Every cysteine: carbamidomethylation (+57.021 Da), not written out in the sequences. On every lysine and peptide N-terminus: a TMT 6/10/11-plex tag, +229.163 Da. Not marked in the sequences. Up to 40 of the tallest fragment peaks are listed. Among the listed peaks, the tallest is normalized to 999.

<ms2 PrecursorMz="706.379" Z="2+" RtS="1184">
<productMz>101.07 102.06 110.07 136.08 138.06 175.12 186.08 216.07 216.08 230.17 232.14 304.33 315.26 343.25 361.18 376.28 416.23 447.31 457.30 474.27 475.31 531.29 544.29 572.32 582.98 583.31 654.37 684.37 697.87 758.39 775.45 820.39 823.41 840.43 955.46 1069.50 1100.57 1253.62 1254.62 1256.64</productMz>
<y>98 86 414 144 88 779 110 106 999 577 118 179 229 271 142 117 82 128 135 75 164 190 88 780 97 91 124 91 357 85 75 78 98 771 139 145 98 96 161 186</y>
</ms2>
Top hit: LNN(deam)GEITQHR
Match confidence: 99%
Mods: deamidation on N3
Elemental formula: C56[13C]4H99N18[15N]O20
Monoisotopic mass: 1410.7418 Da
Share of listed intensity explained: 59%
Taxon: Homo sapiens
Measured neutral mass: 1410.743 Da
Residues whose order the peaks leave open: G4-E5, I6-Q8
Fragment matches:
175.12: y1
654.37: y5
840.43: y7
955.46: y8
1069.50: y9
343.25: b1
457.30: b2
572.32: b3
758.39: b5
1100.57: b8
823.41: y7-NH3
315.26: a1
697.87: parent-NH3^2
101.07: Imm-Q
102.06: Imm-E
110.07: Imm-H
230.17: cleaved tag

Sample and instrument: In terms of species, the sample is from Homo sapiens. The study asked whether plasma protein N-glycosylation sites can serve as biomarkers for early diagnosis of lung adenocarcinoma. Plasma from stage I lung adenocarcinoma patients and healthy controls was TMT-labelled, enriched for N-glycopeptides and analysed by LC-MS/MS. Only a few fraction runs of one multiplexed set are deposited here. Recorded for this sample: material: blood plasma; extract: HILIC-enriched N-glycopeptides, deglycosylated with PNGase F; mixed groups: stage I lung adenocarcinoma and healthy controls. Peptides were generated by digestion with trypsin. Measured on Q Exactive HF (HCD).